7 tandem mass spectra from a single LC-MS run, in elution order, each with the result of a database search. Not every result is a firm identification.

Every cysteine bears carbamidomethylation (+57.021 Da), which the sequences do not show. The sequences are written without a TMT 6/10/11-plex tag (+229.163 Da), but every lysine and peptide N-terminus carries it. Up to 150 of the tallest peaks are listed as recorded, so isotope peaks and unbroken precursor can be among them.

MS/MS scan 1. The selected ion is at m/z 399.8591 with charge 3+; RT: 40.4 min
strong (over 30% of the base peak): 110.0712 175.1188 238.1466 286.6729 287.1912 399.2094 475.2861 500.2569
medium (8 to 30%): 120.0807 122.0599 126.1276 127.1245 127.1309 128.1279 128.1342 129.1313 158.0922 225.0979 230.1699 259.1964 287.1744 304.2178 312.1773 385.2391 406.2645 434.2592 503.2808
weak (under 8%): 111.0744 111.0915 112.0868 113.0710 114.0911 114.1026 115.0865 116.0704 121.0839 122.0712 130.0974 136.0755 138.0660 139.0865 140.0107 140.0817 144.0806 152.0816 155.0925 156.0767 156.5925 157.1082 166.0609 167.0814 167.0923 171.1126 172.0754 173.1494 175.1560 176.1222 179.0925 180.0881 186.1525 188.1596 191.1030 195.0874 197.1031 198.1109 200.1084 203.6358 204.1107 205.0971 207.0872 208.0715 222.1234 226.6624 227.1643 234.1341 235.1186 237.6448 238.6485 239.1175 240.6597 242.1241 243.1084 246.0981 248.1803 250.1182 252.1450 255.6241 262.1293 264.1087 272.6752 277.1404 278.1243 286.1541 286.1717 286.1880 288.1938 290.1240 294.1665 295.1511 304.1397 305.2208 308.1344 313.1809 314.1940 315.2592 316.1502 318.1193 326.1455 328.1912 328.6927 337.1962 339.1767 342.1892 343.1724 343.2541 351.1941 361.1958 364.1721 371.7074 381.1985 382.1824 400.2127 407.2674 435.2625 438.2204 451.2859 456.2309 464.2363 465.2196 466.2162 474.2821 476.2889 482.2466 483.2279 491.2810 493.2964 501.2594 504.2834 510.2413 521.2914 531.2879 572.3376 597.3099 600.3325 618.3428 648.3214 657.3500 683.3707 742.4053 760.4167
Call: GFS[+79.9663]PTSHR (high, 99%)
Peak assignments:
- immonium H, 110.0712
- immonium H iso1, 111.0744
- immonium R-17, 112.0868
- immonium F, 120.0807
- immonium F iso1, 121.0839
- reporter ion, 126.1276
- reporter ion, 127.1245
- reporter ion, 127.1309
- reporter ion, 128.1279
- reporter ion, 128.1342
- reporter ion, 129.1313
- y2^2+, 156.5925
- y1-18, 157.1082
- y1-17, 158.0922
- y1, 175.1188
- y1 iso1, 176.1222
- y3-18^2+, 191.1030
- int. SH-28, 197.1031
- y3^2+, 200.1084
- int. SH-18, 207.0872
- int. SH, 225.0979
- tag ion, 230.1699
- a1, 259.1964
- b1, 287.1912
- b1 iso1, 288.1938
- y2-18, 294.1665
- y2-17, 295.1511
- int. TSH-18, 308.1344
- y2, 312.1773
- y2 iso1, 313.1809
- int. TSH, 326.1455
- y3-18, 381.1985
- y3-17, 382.1824
- a2, 406.2645
- a2 iso1, 407.2674
- b2, 434.2592
- b2 iso1, 435.2625
- y4-18, 482.2466
- y4-17, 483.2279
- y4, 500.2569
- y4 iso1, 501.2594
- b3-98, 503.2808
- b3-98 iso1, 504.2834
- y5, 597.3099
- b4-98, 600.3325

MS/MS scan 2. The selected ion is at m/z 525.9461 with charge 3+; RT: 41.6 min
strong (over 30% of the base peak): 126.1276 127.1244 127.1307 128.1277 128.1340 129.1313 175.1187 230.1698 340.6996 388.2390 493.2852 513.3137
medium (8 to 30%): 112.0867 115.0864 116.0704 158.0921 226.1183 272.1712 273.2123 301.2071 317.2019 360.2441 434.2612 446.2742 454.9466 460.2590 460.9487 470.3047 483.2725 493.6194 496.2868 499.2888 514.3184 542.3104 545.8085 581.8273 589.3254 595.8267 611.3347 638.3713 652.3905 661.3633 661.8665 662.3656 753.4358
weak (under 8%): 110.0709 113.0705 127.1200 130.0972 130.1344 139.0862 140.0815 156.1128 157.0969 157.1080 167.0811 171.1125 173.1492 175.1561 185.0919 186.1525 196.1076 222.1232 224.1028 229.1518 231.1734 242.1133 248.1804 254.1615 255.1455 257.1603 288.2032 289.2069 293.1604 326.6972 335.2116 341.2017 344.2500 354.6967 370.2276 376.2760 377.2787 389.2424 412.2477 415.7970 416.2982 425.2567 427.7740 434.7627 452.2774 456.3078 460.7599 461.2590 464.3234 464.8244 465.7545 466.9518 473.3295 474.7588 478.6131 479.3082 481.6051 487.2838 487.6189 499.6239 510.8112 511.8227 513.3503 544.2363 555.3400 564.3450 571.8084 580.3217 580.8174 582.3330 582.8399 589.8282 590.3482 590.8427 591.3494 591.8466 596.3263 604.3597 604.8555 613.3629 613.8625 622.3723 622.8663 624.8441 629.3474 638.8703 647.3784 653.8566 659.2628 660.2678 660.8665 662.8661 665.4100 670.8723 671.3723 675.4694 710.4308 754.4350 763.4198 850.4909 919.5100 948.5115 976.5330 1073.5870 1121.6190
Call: ASPGS[+79.9663]PTRPQIR (high, 98%)
Peak assignments:
- immonium R-17, 112.0867
- reporter ion, 126.1276
- reporter ion, 127.1200
- reporter ion, 127.1244
- reporter ion, 127.1307
- reporter ion, 128.1277
- reporter ion, 128.1340
- reporter ion, 129.1313
- reporter ion, 130.1344
- int. SP-28, 157.0969
- y1-18, 157.1080
- y1-17, 158.0921
- int. SP-18, 167.0811
- y1, 175.1187
- int. SP, 185.0919
- int. SPG-18, 224.1028
- int. PQ, 226.1183
- tag ion, 230.1698
- tag ion iso1, 231.1734
- int. SPG, 242.1133
- int. RP, 254.1615
- y4^2+, 257.1603
- a1, 273.2123
- y2, 288.2032
- b1, 301.2071
- y5-17^2+, 326.6972
- y5^2+, 335.2116
- a2, 360.2441
- b2-18, 370.2276
- b2, 388.2390
- b2 iso1, 389.2424
- y7-18^2+, 425.2567
- y7^2+, 434.2612
- y7^2+ iso1, 434.7627
- b8-98^2+, 483.2725
- precursor-98^3+, 493.2852
- precursor-98^3+ iso1, 493.6194
- y4-17, 496.2868
- y4, 513.3137
- a4, 514.3184
- b4, 542.3104
- y10-98^2+, 545.8085
- int. PTRPQ, 580.3217
- y11-98^2+, 589.3254
- y11-98^2+ iso1, 589.8282
- b10-98^2+, 595.8267
- b10-98^2+ iso1, 596.3263
- b5-98, 611.3347
- y5-17, 652.3905
- y6-17, 753.4358
- y6-17 iso1, 754.4350
- y7-17, 850.4909

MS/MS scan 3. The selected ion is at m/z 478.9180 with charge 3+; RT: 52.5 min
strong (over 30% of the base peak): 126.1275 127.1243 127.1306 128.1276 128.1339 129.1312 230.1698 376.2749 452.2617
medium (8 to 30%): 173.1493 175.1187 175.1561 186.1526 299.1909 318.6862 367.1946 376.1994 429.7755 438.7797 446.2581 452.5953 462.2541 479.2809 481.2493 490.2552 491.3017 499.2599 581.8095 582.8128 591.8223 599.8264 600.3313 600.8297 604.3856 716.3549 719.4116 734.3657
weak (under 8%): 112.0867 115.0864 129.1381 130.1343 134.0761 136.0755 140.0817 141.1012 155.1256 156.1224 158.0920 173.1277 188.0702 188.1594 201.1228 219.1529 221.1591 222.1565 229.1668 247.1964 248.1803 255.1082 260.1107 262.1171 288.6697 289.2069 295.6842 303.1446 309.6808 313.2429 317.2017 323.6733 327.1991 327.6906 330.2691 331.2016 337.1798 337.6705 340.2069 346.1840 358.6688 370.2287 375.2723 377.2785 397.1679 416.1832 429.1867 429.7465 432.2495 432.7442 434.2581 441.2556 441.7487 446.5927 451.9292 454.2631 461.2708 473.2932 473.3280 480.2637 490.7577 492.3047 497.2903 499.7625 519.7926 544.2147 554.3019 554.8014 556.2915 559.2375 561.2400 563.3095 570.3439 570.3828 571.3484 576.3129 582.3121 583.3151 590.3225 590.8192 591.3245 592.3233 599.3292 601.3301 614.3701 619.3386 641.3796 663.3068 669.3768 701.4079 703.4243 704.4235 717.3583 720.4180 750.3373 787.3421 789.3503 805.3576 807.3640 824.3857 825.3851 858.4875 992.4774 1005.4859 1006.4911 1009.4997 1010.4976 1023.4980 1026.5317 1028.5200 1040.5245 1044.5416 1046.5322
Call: S[+79.9663]YRDLDK (high, 99%)
Peak assignments:
- immonium R-17, 112.0867
- reporter ion, 126.1275
- reporter ion, 127.1243
- reporter ion, 127.1306
- reporter ion, 128.1276
- reporter ion, 128.1339
- reporter ion, 129.1312
- reporter ion, 129.1381
- reporter ion, 130.1343
- immonium Y, 136.0755
- tag ion, 230.1698
- b3-98^2+, 309.6808
- b3^2+, 358.6688
- b4-98^2+, 367.1946
- y1, 376.2749
- y1 iso1, 377.2785
- b1, 397.1679
- b4^2+, 416.1832
- y5-17^2+, 429.7465
- precursor-98^3+, 446.2581
- precursor-98^3+ iso1, 446.5927
- b2-98, 462.2541
- y2-18, 473.2932
- b6-98^2+, 481.2493
- y2, 491.3017
- y2 iso1, 492.3047
- y6^2+, 519.7926
- y3, 604.3856
- y4-18, 701.4079
- y4, 719.4116
- y4 iso1, 720.4180
- y5-17, 858.4875

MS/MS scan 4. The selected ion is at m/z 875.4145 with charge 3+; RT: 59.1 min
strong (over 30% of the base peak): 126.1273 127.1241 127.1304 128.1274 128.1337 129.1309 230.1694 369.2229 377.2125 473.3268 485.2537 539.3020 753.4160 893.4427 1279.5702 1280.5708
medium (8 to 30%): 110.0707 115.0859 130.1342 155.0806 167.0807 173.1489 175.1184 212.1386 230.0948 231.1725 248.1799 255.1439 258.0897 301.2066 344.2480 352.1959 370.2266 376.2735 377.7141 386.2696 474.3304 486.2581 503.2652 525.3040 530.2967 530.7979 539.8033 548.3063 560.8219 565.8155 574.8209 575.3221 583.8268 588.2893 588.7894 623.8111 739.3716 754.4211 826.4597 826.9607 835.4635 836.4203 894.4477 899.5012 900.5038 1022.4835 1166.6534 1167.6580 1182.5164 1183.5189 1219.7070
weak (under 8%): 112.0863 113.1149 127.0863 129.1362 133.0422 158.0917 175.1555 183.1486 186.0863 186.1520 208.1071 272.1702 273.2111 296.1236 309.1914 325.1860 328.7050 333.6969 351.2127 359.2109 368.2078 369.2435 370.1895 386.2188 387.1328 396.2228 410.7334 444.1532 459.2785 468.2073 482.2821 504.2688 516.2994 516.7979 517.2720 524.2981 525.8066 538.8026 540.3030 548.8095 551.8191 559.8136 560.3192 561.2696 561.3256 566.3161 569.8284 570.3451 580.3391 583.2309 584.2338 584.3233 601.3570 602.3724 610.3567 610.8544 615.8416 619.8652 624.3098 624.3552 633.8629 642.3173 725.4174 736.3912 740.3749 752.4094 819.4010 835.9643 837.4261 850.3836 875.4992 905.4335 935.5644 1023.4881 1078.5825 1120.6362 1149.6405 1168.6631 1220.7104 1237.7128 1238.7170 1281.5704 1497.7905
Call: RPGGS[+79.9663]SPLNAVPCEGPPGSEPPR (low, 55%); alternatively RPGGSS[+79.9663]PLNAVPCEGPPGSEPPR (low, 40%)
Peak assignments, assuming the first:
- immonium R-17, 112.0863
- reporter ion, 126.1273
- reporter ion, 127.1241
- reporter ion, 127.1304
- reporter ion, 128.1274
- reporter ion, 128.1337
- reporter ion, 129.1309
- reporter ion, 129.1362
- reporter ion, 130.1342
- immonium C(cam), 133.0422
- y1-17, 158.0917
- y1, 175.1184
- tag ion, 230.1694
- tag ion iso1, 231.1725
- y2-17, 255.1439
- y2, 272.1702
- int. PLN, 325.1860
- b5-98^2+, 333.6969
- y3-18, 351.2127
- y3-17, 352.1959
- y3, 369.2229
- y7^2+, 370.1895
- y3 iso1, 370.2266
- b6-98^2+, 377.2125
- b6-98^2+ iso1, 377.7141
- b1, 386.2696
- int. PCE, 387.1328
- int. PLNA, 396.2228
- int. PCEG, 444.1532
- int. PPGSE, 468.2073
- b8-98^2+, 482.2821
- b9-98^2+, 539.3020
- b9-98^2+ iso1, 539.8033
- b9-98^2+ iso2, 540.3030
- b10-98^2+, 574.8209
- b10-98^2+ iso1, 575.3221
- b4-17, 580.3391
- b9^2+, 588.2893
- b9^2+ iso1, 588.7894
- b10^2+, 623.8111
- b10^2+ iso1, 624.3098
- b11-98^2+, 624.3552
- y6, 642.3173
- y7, 739.3716
- y7 iso1, 740.3749
- b6-98, 753.4160
- b6-98 iso1, 754.4211
- y8-17, 819.4010
- y8, 836.4203
- y8 iso1, 837.4261
- y9, 893.4427
- y9 iso1, 894.4477
- y10, 1022.4835
- y10 iso1, 1023.4881
- y11, 1182.5164
- y11 iso1, 1183.5189
- y12, 1279.5702
- y12 iso1, 1280.5708
- y12 iso2, 1281.5704

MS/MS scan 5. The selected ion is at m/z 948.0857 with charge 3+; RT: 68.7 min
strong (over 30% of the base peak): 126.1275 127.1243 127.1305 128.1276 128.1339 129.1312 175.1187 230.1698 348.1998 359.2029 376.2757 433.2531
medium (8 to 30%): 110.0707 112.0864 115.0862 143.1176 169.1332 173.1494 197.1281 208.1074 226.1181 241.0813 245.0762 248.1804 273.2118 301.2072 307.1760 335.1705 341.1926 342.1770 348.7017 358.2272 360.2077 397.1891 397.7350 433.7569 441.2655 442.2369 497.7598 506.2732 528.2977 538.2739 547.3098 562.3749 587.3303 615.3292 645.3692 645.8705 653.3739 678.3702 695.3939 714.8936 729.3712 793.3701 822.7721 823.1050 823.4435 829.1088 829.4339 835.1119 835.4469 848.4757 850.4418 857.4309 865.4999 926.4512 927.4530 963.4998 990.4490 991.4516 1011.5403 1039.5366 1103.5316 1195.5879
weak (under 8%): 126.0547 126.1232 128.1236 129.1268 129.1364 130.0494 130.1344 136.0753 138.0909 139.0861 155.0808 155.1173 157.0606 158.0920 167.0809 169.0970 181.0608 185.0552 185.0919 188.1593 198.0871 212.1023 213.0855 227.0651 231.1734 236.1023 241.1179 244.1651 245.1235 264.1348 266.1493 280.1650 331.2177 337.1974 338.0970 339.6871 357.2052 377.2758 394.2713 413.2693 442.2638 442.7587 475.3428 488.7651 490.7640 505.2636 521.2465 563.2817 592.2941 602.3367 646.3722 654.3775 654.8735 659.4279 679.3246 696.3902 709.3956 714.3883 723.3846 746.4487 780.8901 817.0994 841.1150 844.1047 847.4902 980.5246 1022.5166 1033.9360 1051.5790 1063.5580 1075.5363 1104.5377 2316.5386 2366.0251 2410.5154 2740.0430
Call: AGM[+15.9949]SSNQS[+79.9663]ISS[+79.9663]PVLDAVPRT[+79.9663]PSR (low, 40%); alternatively AGM[+15.9949]SSNQSIS[+79.9663]S[+79.9663]PVLDAVPRT[+79.9663]PSR (very low, 25%); alternatively AGM[+15.9949]S[+79.9663]SNQSISS[+79.9663]PVLDAVPRT[+79.9663]PSR (very low, 10%); alternatively AGM[+15.9949]SSNQS[+79.9663]IS[+79.9663]SPVLDAVPRT[+79.9663]PSR (very low, 5%); alternatively another sequence or form (very low, 20%)
Peak assignments, assuming the first:
- immonium R-17, 112.0864
- reporter ion, 126.1232
- reporter ion, 126.1275
- reporter ion, 127.1243
- reporter ion, 127.1305
- reporter ion, 128.1236
- reporter ion, 128.1276
- reporter ion, 128.1339
- reporter ion, 129.1268
- reporter ion, 129.1312
- reporter ion, 129.1364
- reporter ion, 130.1344
- y1-17, 158.0920
- y1, 175.1187
- tag ion, 230.1698
- tag ion iso1, 231.1734
- y2-17, 245.1235
- a1, 273.2118
- b1, 301.2072
- y3-18, 341.1926
- y3-17, 342.1770
- y6-98^2+, 348.1998
- y6-98^2+ iso1, 348.7017
- b2, 358.2272
- y3, 359.2029
- y3 iso1, 360.2077
- y6^2+, 397.1891
- y7-98^2+, 397.7350
- y8-98^2+, 433.2531
- y8-98^2+ iso1, 433.7569
- b3-64, 441.2655
- y4-98, 442.2369
- y9-98^2+, 490.7640
- b3, 505.2636
- b4-64, 528.2977
- y10-98^2+, 547.3098
- b4, 592.2941
- b5-64, 615.3292
- y12-98^2+, 645.3692
- y12-98^2+ iso1, 645.8705
- y12-98^2+ iso2, 646.3722
- b5, 679.3246
- y6-98, 695.3939
- b6-64, 729.3712
- b6, 793.3701
- b7-64, 857.4309
- y8-98, 865.4999
- y9-98, 980.5246
- b8-98, 990.4490
- b8-98 iso1, 991.4516
- b9-98, 1103.5316
- b9-98 iso1, 1104.5377

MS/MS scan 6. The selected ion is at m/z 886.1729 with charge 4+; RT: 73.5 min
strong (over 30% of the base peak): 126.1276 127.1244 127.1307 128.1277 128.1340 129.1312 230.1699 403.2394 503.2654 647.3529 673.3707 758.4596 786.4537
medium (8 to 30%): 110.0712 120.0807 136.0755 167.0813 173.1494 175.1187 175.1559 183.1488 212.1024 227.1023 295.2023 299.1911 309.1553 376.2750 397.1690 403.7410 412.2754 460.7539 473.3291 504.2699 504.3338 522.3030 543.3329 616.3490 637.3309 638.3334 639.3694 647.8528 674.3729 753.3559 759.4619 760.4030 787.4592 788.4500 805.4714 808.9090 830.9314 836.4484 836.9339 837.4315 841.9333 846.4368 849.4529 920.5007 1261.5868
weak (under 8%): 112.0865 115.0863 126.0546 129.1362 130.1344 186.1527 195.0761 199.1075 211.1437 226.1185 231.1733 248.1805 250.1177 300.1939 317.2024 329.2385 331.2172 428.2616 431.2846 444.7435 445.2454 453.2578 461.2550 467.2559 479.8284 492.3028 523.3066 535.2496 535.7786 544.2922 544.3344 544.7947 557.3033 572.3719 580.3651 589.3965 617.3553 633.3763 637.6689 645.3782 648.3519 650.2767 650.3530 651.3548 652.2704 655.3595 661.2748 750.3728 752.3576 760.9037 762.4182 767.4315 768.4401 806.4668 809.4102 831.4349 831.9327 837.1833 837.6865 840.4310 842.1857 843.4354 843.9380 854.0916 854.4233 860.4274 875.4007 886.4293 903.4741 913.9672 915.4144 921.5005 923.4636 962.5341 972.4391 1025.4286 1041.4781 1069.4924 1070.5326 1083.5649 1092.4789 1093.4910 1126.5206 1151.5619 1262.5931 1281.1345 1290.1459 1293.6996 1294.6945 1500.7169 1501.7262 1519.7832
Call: TGDLGIPPNPEDRS[+79.9663]PSPEPIY[+79.9663]N[+0.9840]SEGKR (medium, 80%); alternatively TGDLGIPPNPEDRS[+79.9663]PSPEPIY[+79.9663]NSEGKR as its M+1 isotope (very low, 5%); alternatively another sequence or form (very low, 15%)
Peak assignments, assuming the first:
- immonium R-17, 112.0865
- reporter ion, 126.1276
- reporter ion, 127.1244
- reporter ion, 127.1307
- reporter ion, 128.1277
- reporter ion, 128.1340
- reporter ion, 129.1312
- reporter ion, 129.1362
- reporter ion, 130.1344
- immonium Y, 136.0755
- y1, 175.1187
- tag ion, 230.1699
- tag ion iso1, 231.1733
- y3^2+, 295.2023
- int. PPN, 309.1553
- b1, 331.2172
- y5^2+, 403.2394
- y5^2+ iso1, 403.7410
- y6^2+, 460.7539
- y6^2+ iso1, 461.2550
- b3, 503.2654
- b3 iso1, 504.2699
- int. PPNPE, 535.2496
- y3-17, 572.3719
- y3, 589.3965
- b4, 616.3490
- b4 iso1, 617.3553
- a5, 645.3782
- int. PPNPED, 650.2767
- b5-18, 655.3595
- b5, 673.3707
- b5 iso1, 674.3729
- a6, 758.4596
- a6 iso1, 759.4619
- b6, 786.4537
- b6 iso1, 787.4592
- y5-17, 788.4500
- y5, 805.4714
- b14-98^2+, 830.9314
- b14-98^2+ iso1, 831.4349
- b14-98^2+ iso2, 831.9327
- y6-17, 903.4741
- y6, 920.5007
- y6 iso1, 921.5005

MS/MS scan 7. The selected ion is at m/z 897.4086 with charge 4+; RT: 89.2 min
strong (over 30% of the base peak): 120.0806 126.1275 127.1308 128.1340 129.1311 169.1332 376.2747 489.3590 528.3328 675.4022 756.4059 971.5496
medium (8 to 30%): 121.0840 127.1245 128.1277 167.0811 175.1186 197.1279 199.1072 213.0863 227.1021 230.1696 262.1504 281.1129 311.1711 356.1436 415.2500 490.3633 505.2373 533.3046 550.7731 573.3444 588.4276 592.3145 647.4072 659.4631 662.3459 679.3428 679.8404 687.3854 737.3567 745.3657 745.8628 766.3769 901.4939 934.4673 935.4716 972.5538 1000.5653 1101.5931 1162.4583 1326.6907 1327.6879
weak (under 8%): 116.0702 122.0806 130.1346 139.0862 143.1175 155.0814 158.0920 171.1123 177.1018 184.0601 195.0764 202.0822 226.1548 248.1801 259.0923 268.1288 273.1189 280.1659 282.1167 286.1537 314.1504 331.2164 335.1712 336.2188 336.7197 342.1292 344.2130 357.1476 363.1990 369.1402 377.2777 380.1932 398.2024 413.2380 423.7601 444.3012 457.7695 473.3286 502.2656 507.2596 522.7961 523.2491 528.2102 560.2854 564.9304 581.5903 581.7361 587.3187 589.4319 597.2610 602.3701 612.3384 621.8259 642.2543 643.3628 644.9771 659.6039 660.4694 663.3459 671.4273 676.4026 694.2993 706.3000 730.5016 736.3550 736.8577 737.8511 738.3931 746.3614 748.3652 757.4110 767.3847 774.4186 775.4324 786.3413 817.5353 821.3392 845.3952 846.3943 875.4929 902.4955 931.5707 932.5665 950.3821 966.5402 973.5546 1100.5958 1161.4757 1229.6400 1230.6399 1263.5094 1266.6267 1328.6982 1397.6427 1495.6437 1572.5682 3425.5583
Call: TLENS[+79.9663]PIS[+79.9663]SCDTS[+79.9663]DTEGPVPVNSAAVLK (very low, 15%); alternatively TLENS[+79.9663]PISS[+79.9663]CDTS[+79.9663]DTEGPVPVNSAAVLK (very low, 15%); alternatively TLENS[+79.9663]PIS[+79.9663]S[+79.9663]CDTSDTEGPVPVNSAAVLK (very low, 15%); alternatively TLENS[+79.9663]PIS[+79.9663]SCDT[+79.9663]SDTEGPVPVNSAAVLK (very low, 10%); alternatively another sequence or form (low, 45%)
Peak assignments, assuming the first:
- reporter ion, 126.1275
- reporter ion, 127.1245
- reporter ion, 127.1308
- reporter ion, 128.1277
- reporter ion, 128.1340
- reporter ion, 129.1311
- reporter ion, 130.1346
- tag ion, 230.1696
- b1, 331.2164
- y1, 376.2747
- y1 iso1, 377.2777
- b2, 444.3012
- y2, 489.3590
- y2 iso1, 490.3633
- b3, 573.3444
- y3, 588.4276
- y3 iso1, 589.4319
- y4, 659.4631
- y4 iso1, 660.4694
- b4, 687.3854
- y5, 730.5016
- b5-98, 756.4059
- b5-98 iso1, 757.4110
- y6, 817.5353
- y7, 931.5707
- b7-98, 966.5402
- b11-98, 1495.6437

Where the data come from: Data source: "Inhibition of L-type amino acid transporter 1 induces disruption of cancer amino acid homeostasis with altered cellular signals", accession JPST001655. The sample material stems from Homo sapiens. Recorded for this sample: material: biliary tract cancer cells; strain: KKU-100; time: 15 min; extract: Fe(III)-IMAC phosphopeptide enrichment. Enzyme: trypsin. These spectra were measured on Q Exactive.